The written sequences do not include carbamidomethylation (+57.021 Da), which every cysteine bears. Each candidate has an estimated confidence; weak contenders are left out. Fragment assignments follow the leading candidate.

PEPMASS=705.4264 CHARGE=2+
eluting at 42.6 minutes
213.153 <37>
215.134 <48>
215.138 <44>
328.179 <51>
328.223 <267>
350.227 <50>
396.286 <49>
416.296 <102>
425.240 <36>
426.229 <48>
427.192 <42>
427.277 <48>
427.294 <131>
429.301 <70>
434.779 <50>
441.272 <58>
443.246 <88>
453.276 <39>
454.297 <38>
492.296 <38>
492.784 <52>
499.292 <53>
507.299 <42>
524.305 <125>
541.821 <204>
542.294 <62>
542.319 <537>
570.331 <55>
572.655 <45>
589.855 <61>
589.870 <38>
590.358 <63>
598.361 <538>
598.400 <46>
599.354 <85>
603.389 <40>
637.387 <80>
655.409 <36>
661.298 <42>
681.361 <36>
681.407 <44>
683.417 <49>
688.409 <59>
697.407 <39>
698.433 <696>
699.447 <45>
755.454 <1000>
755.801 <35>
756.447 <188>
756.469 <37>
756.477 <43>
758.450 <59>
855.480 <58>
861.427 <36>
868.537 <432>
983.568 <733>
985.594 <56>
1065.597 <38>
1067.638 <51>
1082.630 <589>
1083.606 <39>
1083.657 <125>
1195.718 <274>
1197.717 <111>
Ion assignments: 416.296 y3 +IRK | 698.433 y6 +PNA | 755.454 y7 +G | 868.537 y8 +L | 434.779 y8 2+ | 983.568 y9 +D | 1082.630 y10 +V | 541.821 y10 2+ | 1195.718 y11 +L | 598.361 y11 2+ | 215.138 b2 +TI | 328.223 b3 +L | 427.294 b4 +V | 542.319 b5 +D | 655.409 b6 +L | 681.407 y6-NH3 | 1065.597 y10-NH3 | 589.855 y11-NH3 2+ | 524.305 b5-H2O | 637.387 b6-H2O | 441.272 int ILVD | 590.358 y11-NH3 2+ isotope
Shortlist:
#1 TILVDLGPNAIRK (99%)
Mods: none
Molecular formula: C63H112N18O18
Monoisotopic mass: 1408.8402 Da
Mass error: -1.4 ppm
Intensity explained: 73%
Protein: Tubulin-like protein CetZ (NEF87_004370, A0ABY6HX27)
Residues: 61-73
Species: Candidatus Lokiarchaeum
Order not shown by the fragments: T1-I2, P8-A10, I11-K13

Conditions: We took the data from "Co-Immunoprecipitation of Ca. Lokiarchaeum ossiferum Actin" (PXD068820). The sample derives from Candidatus Lokiarchaeum ossiferum. Sample details: material: formaldehyde-crosslinked cell lysate; treatment: IgG beads (control); extract: immunoprecipitation, on-bead digest. Enzyme used for proteolysis: trypsin. The mass spectrometer used for acquisition was timsTOF HT.